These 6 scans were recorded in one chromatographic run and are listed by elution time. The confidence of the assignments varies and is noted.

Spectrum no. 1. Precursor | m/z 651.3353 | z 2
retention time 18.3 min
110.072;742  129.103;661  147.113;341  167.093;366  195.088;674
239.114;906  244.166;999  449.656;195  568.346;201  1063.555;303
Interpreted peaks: 147.11 [y1] | 244.17 [y2] | 568.35 [y5] | 1063.56 [y9] | 239.11 [b2] | 129.10 [y1-H2O] | 110.07 [imm(H)]
Candidate: THKDDHPNLPK 90%
Modified residues: none; Monoisotopic mass: 1300.6524 Da; Cleavage: one end was not made by the enzyme

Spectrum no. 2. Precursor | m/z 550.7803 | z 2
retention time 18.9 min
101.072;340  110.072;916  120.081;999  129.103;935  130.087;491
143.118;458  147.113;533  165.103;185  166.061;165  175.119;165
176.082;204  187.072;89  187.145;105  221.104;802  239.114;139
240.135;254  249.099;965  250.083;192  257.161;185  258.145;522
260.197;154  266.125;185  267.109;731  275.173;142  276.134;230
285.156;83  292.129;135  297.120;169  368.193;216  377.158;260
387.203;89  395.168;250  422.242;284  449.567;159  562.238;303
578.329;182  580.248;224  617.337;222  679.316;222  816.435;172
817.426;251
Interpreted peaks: 147.11 [y1] | 275.17 [y2] | 422.24 [y3] | 578.33 [y5] | 267.11 [b2] | 395.17 [b3] | 580.25 [b5] | 679.32 [b6] | 129.10 [y1-H2O] | 130.09 [y1-NH3] | 257.16 [y2-H2O] | 258.15 [y2-NH3] | 817.43 [y7-NH3] | 249.10 [b2-H2O] | 377.16 [b3-H2O] | 562.24 [b5-H2O] | 239.11 [a2] | 266.13 [internal HQ] | 276.13 [internal FQ] | 285.16 [internal QGV] | 101.07 [imm(Q)] | 110.07 [imm(H)] | 120.08 [imm(F)]
Candidate: EHQQGVFQK 99%
Modified residues: none; Monoisotopic mass: 1099.5411 Da; Protein's organism: Equus caballus; Cleavage: one end was not made by the enzyme

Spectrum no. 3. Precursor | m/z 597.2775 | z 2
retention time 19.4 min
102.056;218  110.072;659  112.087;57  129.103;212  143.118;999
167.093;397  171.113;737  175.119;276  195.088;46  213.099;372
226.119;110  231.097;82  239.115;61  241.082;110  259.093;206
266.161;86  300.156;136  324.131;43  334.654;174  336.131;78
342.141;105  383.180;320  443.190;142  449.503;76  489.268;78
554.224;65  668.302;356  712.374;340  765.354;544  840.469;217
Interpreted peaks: 213.10 [y1] | 342.14 [y2] | 443.19 [y3] | 668.30 [y5] | 334.65 [y5++] | 765.35 [y6] | 383.18 [y6++] | 171.11 [b2] | 300.16 [b3] | 195.09 [y1-H2O] | 324.13 [y2-H2O] | 554.22 [y4-NH3] | 143.12 [a2] | 226.12 [internal PQ] | 231.10 [internal TE] | 241.08 [internal EE-H2O] | 259.09 [internal EE] | 102.06 [imm(E)] | 110.07 [imm(H)]
Candidate: AVEEPPQTEH[Carbamidomethyl] 75%

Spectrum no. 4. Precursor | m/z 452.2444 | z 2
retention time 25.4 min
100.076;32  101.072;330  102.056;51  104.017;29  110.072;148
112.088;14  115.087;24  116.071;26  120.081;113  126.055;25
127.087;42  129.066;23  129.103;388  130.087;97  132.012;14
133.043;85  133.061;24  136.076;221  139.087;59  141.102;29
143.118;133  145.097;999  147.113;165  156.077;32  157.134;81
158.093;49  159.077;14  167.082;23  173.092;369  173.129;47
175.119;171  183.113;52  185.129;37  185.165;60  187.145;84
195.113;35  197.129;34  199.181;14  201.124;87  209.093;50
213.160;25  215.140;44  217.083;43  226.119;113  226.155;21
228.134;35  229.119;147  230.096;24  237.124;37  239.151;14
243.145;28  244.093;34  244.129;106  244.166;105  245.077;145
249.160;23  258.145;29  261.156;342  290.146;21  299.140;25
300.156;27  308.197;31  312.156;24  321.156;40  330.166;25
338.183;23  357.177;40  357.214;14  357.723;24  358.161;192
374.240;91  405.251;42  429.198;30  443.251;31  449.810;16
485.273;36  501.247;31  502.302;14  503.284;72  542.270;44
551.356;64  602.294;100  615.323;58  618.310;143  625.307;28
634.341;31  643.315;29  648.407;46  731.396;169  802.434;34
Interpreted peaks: 147.11 [y1] | 261.16 [y2] | 374.24 [y3] | 503.28 [y4] | 618.31 [y5] | 731.40 [y6] | 802.43 [y7] | 173.09 [b2] | 129.10 [y1-H2O] | 130.09 [y1-NH3] | 243.15 [y2-H2O] | 244.13 [y2-NH3] | 357.21 [y3-NH3] | 485.27 [y4-H2O] | 145.10 [a2] | 300.16 [internal ALD] | 357.18 [internal Q[Deamidated]IN] | 358.16 [internal LDQ[Deamidated]] | 429.20 [internal ALDQ[Deamidated]]
Candidate: TALDQ[Deamidated]INK 98%
Modified residues: deamidation on Q5; Monoisotopic mass: 902.4709 Da; Protein's organism: Equus caballus

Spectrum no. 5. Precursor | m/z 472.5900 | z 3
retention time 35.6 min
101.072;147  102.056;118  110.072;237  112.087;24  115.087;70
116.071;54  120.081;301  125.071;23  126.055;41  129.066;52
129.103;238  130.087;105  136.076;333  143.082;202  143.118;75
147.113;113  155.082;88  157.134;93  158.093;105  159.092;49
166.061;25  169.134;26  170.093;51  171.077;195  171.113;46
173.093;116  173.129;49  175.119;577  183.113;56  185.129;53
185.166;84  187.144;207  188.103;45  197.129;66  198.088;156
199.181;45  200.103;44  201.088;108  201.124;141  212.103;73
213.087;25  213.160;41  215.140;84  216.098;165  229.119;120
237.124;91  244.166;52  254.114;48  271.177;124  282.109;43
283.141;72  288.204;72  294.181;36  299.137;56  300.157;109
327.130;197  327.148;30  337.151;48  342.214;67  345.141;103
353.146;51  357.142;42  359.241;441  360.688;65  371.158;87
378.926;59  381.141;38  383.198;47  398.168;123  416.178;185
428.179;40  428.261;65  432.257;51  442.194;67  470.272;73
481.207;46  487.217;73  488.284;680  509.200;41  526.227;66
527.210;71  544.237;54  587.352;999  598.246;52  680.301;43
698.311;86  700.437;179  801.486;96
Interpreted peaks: 175.12 [y1] | 288.20 [y2] | 359.24 [y3] | 488.28 [y4] | 587.35 [y5] | 294.18 [y5++] | 700.44 [y6] | 801.49 [y7] | 216.10 [b2] | 345.14 [b3] | 416.18 [b4] | 487.22 [b5] | 544.24 [b6] | 158.09 [y1-NH3] | 271.18 [y2-NH3] | 342.21 [y3-NH3] | 470.27 [y4-H2O] | 198.09 [b2-H2O] | 327.13 [b3-H2O] | 398.17 [b4-H2O] | 526.23 [b6-H2O] | 698.31 [b8-H2O] | 188.10 [a2] | 101.07 [internal AG-CO] | 115.09 [internal AA-CO] | 129.07 [internal AG] | 143.08 [internal AA] | 155.08 [internal AT-H2O] | 157.13 [internal AI-CO] | 173.09 [internal AT] | 185.13 [internal AI] | 185.17 [internal IV-CO] | 187.14 [internal TI-CO] | 197.13 [internal TI-H2O] | 200.10 [internal AAG] | 201.09 [internal EA] | 201.12 [internal VE-CO] | 213.16 [internal IV] | 215.14 [internal TI] | 229.12 [internal VE] | 300.16 [internal VEA] | 102.06 [imm(E)] | 112.09 [imm(R-NH3)]
Candidate: [Carbamidomethyl]-GTEAAGATIVEAIR 70%

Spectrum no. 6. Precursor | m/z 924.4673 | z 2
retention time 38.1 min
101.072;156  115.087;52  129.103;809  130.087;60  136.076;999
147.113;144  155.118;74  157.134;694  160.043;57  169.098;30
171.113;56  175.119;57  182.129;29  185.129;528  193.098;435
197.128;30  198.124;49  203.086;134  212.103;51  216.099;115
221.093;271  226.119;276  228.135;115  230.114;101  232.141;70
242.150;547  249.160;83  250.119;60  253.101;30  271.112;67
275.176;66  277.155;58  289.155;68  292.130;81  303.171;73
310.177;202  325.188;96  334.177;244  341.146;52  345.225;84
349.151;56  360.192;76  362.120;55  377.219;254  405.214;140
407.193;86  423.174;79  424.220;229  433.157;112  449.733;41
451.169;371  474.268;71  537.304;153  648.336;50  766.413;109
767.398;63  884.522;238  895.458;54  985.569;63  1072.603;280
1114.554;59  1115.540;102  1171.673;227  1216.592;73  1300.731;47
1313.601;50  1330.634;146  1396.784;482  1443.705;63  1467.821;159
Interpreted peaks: 147.11 [y1] | 310.18 [y2] | 424.22 [y3] | 537.30 [y4] | 766.41 [y6] | 895.46 [y7] | 1115.54 [y9] | 1216.59 [y10] | 1330.63 [y11] | 1443.71 [y12] | 185.13 [b2] | 242.15 [b3] | 405.21 [b4] | 129.10 [y1-H2O] | 130.09 [y1-NH3] | 407.19 [y3-NH3] | 648.34 [y5-NH3] | 1313.60 [y11-NH3] | 157.13 [a2] | 377.22 [a4] | 334.18 [internal IGY] | 101.07 [imm(Q)] | 136.08 [imm(Y)]
Candidate: AIGYLNTGYQ[Deamidated]TQLNYK 70%; else AIGYLNTGYQTQ[Deamidated]LNYK 25%
Protein's organism: Equus caballus

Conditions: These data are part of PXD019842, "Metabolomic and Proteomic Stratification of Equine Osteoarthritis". Source organism: Equus caballus. The sample: material: synovial fluid; extract: native (no depletion). Cleavage enzyme: trypsin. Analysis was carried out on Q Exactive.